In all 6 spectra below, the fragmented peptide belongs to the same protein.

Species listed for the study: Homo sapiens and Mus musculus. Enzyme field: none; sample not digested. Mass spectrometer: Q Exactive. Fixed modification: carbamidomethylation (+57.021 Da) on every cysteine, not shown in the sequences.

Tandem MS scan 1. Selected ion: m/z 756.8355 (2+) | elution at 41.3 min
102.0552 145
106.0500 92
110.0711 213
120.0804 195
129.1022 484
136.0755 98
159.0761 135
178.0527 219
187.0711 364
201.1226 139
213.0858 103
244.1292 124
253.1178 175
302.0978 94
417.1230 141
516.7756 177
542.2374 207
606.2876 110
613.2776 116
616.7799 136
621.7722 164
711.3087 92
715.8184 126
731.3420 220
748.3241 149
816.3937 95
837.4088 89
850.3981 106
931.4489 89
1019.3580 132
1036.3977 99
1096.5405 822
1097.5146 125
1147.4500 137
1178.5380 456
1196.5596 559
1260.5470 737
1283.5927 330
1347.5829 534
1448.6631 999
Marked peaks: y9 (1096.5405) | b11 (1260.5470) | b12 (1347.5829) | b2 (187.0711) | imm F (120.0804) | y2 (253.1178) | b11-H2O++ (621.7722) | precursor-NH3++ (748.3241) | imm E (102.0552) | b4 (417.1230) | int. LS (201.1226) | b10 (1147.4500) | a2 (159.0761) | b9 (1019.3580) | y10++ (606.2876) | int. DP (213.0858) | b3 (302.0978)
Candidate: GEDDPDRSM(+15.99)KLSF
Confidence in the match: very strong

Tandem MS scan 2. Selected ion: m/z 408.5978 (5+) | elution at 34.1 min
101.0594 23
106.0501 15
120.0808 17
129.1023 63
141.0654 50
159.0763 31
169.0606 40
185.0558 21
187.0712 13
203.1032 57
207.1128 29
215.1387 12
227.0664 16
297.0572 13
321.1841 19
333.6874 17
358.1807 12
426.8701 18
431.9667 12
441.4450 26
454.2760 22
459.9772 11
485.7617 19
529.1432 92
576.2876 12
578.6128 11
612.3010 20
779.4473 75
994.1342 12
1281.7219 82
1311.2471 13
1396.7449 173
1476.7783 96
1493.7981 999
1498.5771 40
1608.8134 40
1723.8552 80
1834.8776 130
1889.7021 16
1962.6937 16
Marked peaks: y12 (1493.7981) | y11 (1396.7449) | y15-H2O (1834.8776) | y12-NH3 (1476.7783) | y10 (1281.7219) | y14 (1723.8552) | y6 (779.4473) | y13 (1608.8134) | b2-H2O (169.0606) | a2 (159.0763) | y7++ (454.2760) | y5++ (333.6874) | imm F (120.0808) | b2 (187.0712)
Candidate: EGEDDPDRSMKLSFRTR
Confidence in the match: very strong

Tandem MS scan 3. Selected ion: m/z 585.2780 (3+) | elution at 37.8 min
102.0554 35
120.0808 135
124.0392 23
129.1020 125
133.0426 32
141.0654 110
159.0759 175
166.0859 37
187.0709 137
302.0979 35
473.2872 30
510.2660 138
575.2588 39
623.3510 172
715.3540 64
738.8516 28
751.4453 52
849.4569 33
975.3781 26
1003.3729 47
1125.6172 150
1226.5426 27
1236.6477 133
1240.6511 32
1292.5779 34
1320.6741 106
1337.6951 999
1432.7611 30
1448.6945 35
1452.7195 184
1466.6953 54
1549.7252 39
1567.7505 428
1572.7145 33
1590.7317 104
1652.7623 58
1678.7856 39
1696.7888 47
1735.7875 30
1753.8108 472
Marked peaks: y11 (1337.6951) | precursor (1753.8108) | y13 (1567.7505) | y12 (1452.7195) | a2 (159.0759) | y5 (623.3510) | y9 (1125.6172) | y4 (510.2660) | b2 (187.0709) | imm F (120.0808) | y11-NH3 (1320.6741) | int. PDRSMK (715.3540) | y6 (751.4453) | b9 (1003.3729) | y14 (1696.7888) | y14-H2O (1678.7856) | y1-H2O (102.0554) | b3 (302.0979) | y10 (1240.6511) | b11-H2O (1226.5426) | a9 (975.3781)
Candidate: GEDDPDRSMKLSFRT
Confidence in the match: very strong

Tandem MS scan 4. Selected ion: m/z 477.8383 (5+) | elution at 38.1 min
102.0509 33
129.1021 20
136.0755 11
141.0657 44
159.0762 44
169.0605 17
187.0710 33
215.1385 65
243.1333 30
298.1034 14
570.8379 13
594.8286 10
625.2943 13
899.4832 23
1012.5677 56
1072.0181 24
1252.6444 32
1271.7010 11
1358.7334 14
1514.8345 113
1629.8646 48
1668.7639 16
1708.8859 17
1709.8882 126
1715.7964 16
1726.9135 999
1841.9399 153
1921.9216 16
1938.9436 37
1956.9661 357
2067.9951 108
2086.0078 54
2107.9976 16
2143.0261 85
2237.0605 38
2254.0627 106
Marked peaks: y14 (1726.9135) | y16 (1956.9661) | y15 (1841.9399) | y14-NH3 (1709.8882) | y12 (1514.8345) | y17-H2O (2067.9951) | y19-H2O (2254.0627) | y18 (2143.0261) | a2 (215.1385) | y8 (1012.5677) | y17 (2086.0078) | y13 (1629.8646) | int. EG-CO (159.0762) | y16-H2O (1938.9436) | int. EG (187.0710) | b2 (243.1333) | y18++ (1072.0181) | y7 (899.4832) | int. EG-H2O (169.0605) | y11 (1358.7334) | y9++ (570.8379) | imm Y (136.0755) | y10 (1271.7010)
Candidate: LEGEDDPDRSMKLSFRTRAY-(-0.98)
Confidence in the match: very strong

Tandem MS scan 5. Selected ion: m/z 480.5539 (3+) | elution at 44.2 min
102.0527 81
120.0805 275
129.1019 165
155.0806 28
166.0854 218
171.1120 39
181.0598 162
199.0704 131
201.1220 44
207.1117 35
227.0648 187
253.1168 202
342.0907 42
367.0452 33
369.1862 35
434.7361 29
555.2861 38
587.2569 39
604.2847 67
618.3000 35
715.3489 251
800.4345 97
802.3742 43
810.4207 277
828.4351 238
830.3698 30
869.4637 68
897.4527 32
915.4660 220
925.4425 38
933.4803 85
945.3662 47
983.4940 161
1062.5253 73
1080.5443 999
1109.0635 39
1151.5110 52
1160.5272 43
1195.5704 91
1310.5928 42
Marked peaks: y9 (1080.5443) | imm F (120.0805) | int. PDRSMK (715.3489) | y1 (166.0854) | y2 (253.1168) | b2-H2O (227.0648) | y8 (983.4940) | y10 (1195.5704) | a1 (102.0527) | y9-H2O (1062.5253) | int. LS (201.1220) | b3-H2O (342.0907) | y11 (1310.5928) | int. PDRSM (587.2569) | int. PDR (369.1862) | y7++ (434.7361)
Candidate: EDDPDRSMKLSF
Confidence in the match: very strong

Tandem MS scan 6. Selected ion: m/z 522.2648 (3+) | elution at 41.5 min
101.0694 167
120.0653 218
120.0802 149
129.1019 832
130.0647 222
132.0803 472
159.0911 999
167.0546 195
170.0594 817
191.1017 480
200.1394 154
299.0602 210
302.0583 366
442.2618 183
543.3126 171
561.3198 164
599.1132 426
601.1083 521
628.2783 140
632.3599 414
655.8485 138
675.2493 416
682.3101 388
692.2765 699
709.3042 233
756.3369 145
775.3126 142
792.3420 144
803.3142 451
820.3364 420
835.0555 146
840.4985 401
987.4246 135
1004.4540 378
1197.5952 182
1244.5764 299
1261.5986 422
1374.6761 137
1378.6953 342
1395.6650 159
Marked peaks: imm W (159.0911) | b5 (692.2765) | y2 (191.1017) | b6-NH3 (803.3142) | b10 (1261.5986) | b6 (820.3364) | b5-NH3 (675.2493) | y6 (632.3599) | b8 (1004.4540) | y12 (1378.6953) | b10-NH3 (1244.5764) | int. LAKE (442.2618) | b10-CH4SO (1197.5952) | y5-H2O (543.3126) | imm Q (101.0694) | y5 (561.3198) | int. AK (200.1394) | b6-CH4SO (756.3369) | a6 (792.3420) | b5-CH4SO (628.2783) | b11 (1374.6761) | b8-NH3 (987.4246)
Candidate: WSRM(+15.99)DQLAKELTA
Confidence in the match: very strong

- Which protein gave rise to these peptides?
  Chromogranin-A (Chga, P26339, Mus musculus).

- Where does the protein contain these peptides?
  WSRMDQLAKELTA (358-370), LEGEDDPDRSMKLSFRTRAY (374-393), EGEDDPDRSMKLSFRTR (375-391), GEDDPDRSMKLSF (376-388), GEDDPDRSMKLSFRT (376-390), EDDPDRSMKLSF (377-388).

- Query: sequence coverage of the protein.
  Out of 463 residues, 33; that is 7%.